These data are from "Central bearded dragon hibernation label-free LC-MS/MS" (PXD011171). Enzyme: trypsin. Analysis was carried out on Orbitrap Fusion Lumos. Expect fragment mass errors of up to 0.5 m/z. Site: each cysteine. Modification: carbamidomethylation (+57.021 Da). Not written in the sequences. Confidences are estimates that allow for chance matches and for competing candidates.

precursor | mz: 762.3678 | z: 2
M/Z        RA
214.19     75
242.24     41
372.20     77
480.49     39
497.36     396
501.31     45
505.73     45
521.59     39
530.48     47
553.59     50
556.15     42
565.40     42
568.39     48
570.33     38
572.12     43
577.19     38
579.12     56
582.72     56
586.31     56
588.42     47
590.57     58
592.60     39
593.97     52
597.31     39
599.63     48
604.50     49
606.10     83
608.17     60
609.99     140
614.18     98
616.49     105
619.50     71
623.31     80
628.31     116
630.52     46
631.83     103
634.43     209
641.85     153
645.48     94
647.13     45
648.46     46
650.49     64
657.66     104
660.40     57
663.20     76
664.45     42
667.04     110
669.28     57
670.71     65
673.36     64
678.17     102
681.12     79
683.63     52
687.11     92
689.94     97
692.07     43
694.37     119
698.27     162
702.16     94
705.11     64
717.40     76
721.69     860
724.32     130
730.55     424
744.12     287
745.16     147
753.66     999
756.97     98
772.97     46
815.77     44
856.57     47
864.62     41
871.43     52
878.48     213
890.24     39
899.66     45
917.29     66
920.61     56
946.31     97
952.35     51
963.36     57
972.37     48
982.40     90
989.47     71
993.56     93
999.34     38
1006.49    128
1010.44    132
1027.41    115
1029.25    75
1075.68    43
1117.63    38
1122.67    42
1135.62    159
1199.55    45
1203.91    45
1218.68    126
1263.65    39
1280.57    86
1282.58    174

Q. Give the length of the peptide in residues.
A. Its length is 12 residues.

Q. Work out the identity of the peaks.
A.
- 497.36: y4
- 634.43: y5
- 878.48: y7
- 1006.49: y8
- 1135.62: y9
- 1282.58: y10
- 641.85: y10^2+
- 698.27: y11^2+
- 242.24: b2
- 1027.41: b8
- 1280.57: b10
- 616.49: y5-H2O
- 989.47: y8-NH3
- 1117.63: y9-H2O
- 372.20: b3-NH3
- 501.31: b4-NH3
- 628.31: b5-H2O
- 1010.44: b8-NH3
- 1263.65: b10-NH3
- 214.19: a2
- 753.66: precursor-H2O^2+

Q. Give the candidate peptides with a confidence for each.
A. QIM[+15.9949]EQDEHPRPK (confidence 99%)

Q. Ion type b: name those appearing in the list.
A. b2, b8 and b10.

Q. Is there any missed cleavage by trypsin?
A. None were missed.

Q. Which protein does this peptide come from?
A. 3-ketoacyl-CoA thiolase, mitochondrial (ACAA2, A0A6J0VCB2), residues 215 to 226.

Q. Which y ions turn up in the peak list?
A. y4, y5, y7, y8, y9, y10 and y11.